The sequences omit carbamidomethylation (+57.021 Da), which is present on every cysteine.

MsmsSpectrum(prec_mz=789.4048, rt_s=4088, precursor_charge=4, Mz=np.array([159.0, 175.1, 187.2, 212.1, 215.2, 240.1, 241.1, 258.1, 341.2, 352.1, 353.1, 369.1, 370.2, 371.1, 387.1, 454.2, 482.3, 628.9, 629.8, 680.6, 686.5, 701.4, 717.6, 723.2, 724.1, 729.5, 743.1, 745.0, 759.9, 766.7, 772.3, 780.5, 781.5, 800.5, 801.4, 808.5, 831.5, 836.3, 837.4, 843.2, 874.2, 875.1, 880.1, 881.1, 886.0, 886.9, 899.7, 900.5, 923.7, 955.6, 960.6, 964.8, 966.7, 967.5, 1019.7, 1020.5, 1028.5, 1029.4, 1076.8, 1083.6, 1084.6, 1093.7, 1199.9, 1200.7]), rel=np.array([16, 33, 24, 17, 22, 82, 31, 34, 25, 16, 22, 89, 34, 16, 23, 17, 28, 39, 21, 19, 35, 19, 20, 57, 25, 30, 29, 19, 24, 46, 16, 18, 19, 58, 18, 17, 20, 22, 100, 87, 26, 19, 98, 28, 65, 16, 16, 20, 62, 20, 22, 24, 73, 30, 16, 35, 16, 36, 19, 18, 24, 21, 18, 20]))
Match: EQELQQTLQQEQSVLDQLRGEAEAARR isolated at M+1 (confidence 0.85)
Modifications: none | Calculated mass: 3152.5810 Da | From protein: Plectin (PLEC, Q15149) | Position in protein: 2199-2225 | Observed mass: 3153.590 Da (M+1 peak) | Residues the ladder does not order: E1-Q2, L4-Q5, L8-Q9, E11-Q12, S13-V14, L15-D16, Q17-R26
Peak assignments: 175.1: y1+; 240.1: b2-H2O+; 258.1: b2+; 369.1: b3-H2O+; 387.1: b3+; 482.3: b4-H2O+; 628.9: y11++; 686.5: y12++ or y18+++; 743.1: y13++; 766.7: y20+++; 800.5: y21+++; 836.3: y15++; 843.2: y22+++; 964.8: y17++; 1019.7: y18-H2O++; 1028.5: y18++; 1199.9: y21++

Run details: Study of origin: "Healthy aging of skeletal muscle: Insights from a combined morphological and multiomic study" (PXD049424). Sample: Homo sapiens. Enzyme: trypsin. Instrument: Orbitrap Fusion Lumos; fragmentation: HCD. The fragment scans are low resolution (about ±0.5 m/z).